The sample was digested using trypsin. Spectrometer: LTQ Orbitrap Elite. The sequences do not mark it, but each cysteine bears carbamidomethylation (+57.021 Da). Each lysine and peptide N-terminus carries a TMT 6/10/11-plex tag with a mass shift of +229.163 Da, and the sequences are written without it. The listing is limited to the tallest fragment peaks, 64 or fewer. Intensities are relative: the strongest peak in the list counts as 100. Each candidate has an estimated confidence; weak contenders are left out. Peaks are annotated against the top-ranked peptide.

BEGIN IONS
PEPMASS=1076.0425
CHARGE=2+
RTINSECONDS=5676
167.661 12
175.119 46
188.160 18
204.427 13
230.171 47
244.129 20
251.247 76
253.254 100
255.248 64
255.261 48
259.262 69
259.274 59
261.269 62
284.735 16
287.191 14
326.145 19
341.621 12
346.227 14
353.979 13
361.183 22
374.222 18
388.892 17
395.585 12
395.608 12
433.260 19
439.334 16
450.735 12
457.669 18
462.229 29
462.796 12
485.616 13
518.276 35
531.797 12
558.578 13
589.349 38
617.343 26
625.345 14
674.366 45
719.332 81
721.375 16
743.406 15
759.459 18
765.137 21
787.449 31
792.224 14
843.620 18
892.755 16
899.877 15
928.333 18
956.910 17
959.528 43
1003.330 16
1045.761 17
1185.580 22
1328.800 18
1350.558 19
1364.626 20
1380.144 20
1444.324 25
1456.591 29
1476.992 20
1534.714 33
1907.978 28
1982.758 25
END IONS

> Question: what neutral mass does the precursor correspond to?
The m/z less the proton mass (1.00728), all multiplied by 2, is 2150.070 Da.

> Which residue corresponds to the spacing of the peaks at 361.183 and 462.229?
Here the gap is 101.046, a match for threonine (T) with its residue mass of 101.048.

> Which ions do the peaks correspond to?
175.119 [y1 +R], 361.183 [y3 +GE], 462.229 [y4 +T], 719.332 [y6 +QE], 1364.626 [y13], 287.191 [b1 +G], 374.222 [b2 +S], 518.276 [b4 +SG], 617.343 [b5 +V], 674.366 [b6 +G], 787.449 [b7 +L], 959.528 [b9 +TA], 346.227 [a2], 433.260 [a3], 589.349 [a5], 759.459 [a7], 244.129 [int SGV], 230.171 [intact tag]

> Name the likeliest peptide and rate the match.
1. GSSGVGLTAAVTSDQETGER (near certain, 99%)

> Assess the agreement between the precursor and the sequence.
The calculated m/z equals 1076.0400; accordingly, the error equals +2.3 ppm.